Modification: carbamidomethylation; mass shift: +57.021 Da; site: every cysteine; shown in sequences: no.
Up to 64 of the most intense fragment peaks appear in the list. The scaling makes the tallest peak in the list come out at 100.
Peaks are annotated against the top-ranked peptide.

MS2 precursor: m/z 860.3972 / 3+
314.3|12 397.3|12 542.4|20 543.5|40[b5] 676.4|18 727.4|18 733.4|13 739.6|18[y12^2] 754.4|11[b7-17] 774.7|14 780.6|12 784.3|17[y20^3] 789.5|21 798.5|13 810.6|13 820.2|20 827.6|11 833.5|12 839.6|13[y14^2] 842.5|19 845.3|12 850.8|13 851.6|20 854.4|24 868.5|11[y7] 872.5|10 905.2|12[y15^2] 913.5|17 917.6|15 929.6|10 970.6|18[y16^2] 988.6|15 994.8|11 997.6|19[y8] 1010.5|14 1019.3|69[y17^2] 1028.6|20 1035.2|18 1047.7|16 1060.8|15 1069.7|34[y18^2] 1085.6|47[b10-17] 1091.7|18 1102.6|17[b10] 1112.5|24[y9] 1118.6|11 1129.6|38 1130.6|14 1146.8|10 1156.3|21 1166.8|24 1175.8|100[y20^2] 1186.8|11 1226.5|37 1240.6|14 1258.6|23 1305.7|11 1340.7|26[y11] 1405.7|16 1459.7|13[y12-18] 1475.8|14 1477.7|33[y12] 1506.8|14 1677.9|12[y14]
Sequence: KTPDTPMMTVHLDDEYGTDREK [near certain]
PTMs: none
Calculated mass: 2578.1680 Da
Precursor mass error: +0.7 ppm
Explained intensity: 42%
Backbone bonds with an ion: 11 of 21
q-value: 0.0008
Observed mass: 2578.170 Da
Order not fixed by the main ion series: K1-T2, P3-D4, T9-V10, L12-D13, Y16-K22

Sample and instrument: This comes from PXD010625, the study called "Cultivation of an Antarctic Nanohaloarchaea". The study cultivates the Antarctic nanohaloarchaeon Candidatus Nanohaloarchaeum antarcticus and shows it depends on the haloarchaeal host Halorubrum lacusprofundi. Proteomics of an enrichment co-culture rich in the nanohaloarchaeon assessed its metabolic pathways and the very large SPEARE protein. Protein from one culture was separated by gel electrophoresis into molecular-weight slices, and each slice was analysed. Experimental condition: run type: fraction series; organism: Candidatus Nanohaloarchaeum antarcticus with Halorubrum lacusprofundi (enrichment co-culture); material: cells (whole cell protein extract); extract: SDS-PAGE gel slice, in-gel trypsin digest; fraction: gel slice below 52 kDa. Protein digestion was performed with trypsin. Measurements were performed with Orbitrap Fusion Lumos as the instrument. The fragment scans are low resolution (about ±0.5 m/z).